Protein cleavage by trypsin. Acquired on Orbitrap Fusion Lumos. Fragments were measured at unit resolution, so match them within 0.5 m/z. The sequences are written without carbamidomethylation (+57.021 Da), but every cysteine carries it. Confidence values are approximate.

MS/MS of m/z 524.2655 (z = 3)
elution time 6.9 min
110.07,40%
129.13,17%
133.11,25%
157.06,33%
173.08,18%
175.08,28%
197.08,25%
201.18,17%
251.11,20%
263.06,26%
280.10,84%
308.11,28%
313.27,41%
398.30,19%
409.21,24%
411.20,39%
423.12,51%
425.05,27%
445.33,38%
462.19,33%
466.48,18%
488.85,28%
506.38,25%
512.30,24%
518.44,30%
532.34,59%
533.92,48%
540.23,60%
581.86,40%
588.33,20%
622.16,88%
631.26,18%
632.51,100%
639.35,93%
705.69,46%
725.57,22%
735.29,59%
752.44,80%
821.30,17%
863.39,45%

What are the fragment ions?
175.08 = y1 +R, 411.20 = y3 +HV, 540.23 = y4 +E, 639.35 = y5 +V, 752.44 = y6 +L, 445.33 = y7^2 +H, 488.85 = y8^2 +S, 532.34 = y9^2 +S, 581.86 = y10^2 +V, 632.51 = y11^2 +T, 705.69 = y12^2 +F, 308.11 = b2 +CF, 409.21 = b3 +T, 157.06 = y1-18, 133.11 = a1, 280.10 = a2, 466.48 = b12^3 or b8^2, 518.44 = p-18^3, 110.07 = Imm-H

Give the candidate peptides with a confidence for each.
CFTVSSHLVEHVR
Match probability: 99%

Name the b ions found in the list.
b2 and b3.

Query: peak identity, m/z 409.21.
The signal at m/z 409.21 corresponds to b3, namely the first 3 residues (CFT), charge 1+.

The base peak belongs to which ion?
m/z 632.51, ion y11^2, the last 11 residues (TVSSHLVEHVR), charge 2+.